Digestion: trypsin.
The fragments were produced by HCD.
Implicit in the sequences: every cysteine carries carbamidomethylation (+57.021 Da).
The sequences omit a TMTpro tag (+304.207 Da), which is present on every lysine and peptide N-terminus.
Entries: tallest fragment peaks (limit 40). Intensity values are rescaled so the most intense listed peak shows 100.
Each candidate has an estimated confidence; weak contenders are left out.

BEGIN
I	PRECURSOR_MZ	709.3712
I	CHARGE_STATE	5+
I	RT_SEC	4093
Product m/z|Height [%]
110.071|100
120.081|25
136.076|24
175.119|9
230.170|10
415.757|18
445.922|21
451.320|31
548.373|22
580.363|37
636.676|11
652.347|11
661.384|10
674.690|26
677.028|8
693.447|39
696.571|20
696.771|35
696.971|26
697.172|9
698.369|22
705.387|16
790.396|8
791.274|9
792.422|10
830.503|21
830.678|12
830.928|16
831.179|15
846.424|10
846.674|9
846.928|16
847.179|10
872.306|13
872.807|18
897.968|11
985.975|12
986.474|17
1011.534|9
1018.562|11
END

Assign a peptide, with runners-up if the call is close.
1) KPDRDDWESGLNAM(ox)ECALHLEK (almost certain)

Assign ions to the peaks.
451.32 = y1+; 580.36 = y2+; 693.45 = y3+; 830.50 = y4+; 415.76 = y4++; 445.92 = b6+++; 897.97 = b10++; 636.68 = b11+++; 1011.53 = b12++; 674.69 = b12+++; 698.37 = b13+++; 790.40 = b15+++; 696.57 = prec-CH4SO^5; 110.07 = imm. H; 696.77 = prec-CH4SO^5 isotope; 696.97 = prec-CH4SO^5 2nd isotope; 697.17 = prec-CH4SO^5 3rd isotope